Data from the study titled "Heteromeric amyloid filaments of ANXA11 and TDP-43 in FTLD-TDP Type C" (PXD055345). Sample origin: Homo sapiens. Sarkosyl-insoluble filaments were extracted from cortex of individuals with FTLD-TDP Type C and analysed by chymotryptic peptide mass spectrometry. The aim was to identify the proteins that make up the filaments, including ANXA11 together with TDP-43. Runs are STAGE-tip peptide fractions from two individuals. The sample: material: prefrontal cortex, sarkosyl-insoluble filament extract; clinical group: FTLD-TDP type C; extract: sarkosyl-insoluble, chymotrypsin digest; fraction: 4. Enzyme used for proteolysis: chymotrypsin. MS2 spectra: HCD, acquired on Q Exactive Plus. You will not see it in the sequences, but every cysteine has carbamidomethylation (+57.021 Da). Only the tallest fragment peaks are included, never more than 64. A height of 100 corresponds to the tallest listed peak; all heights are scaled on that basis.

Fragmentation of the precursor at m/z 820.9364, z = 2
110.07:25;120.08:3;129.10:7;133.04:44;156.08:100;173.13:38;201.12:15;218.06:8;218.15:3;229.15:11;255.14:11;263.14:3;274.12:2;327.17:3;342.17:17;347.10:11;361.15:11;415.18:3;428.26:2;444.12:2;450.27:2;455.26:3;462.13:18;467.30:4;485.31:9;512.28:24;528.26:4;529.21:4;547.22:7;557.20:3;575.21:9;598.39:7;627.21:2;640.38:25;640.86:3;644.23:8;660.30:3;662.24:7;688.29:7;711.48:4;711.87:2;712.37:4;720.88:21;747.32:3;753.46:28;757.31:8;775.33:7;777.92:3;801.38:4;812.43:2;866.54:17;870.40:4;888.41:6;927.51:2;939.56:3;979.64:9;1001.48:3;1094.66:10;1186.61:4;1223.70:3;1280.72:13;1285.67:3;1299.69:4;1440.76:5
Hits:
  SLCGEDLIIKGISVH (90%)
Elemental formula: C71H121N19O23S | Matched intensity: 83% | Cleavages seen: 13 of 14
Ion assignments:
y1	156.08
C(cam) immonium	133.04
a2	173.13
y7	753.46
H immonium	110.07
y6	640.38
y5	512.28
y13++	720.88
int(CGED)	462.13
y3	342.17
y8	866.54
b2	201.12
y12	1280.72
y2	255.14
int(CGE)	347.10
b3	361.15
y10	1094.66
y9	979.64
b6-H2O	644.23
b7-H2O	757.31
int(CG)	218.06
b7	775.33
b6	662.24
b5	547.22
b8	888.41
y13	1440.76
b8-H2O	870.40
b11	1186.61
y13-NH3++	712.37
b5-H2O	529.21
b12	1299.69
int(GEDL)	415.18
y11	1223.70
y4	455.26
y12++	640.86
y13-H2O++	711.87
int(LC)	274.12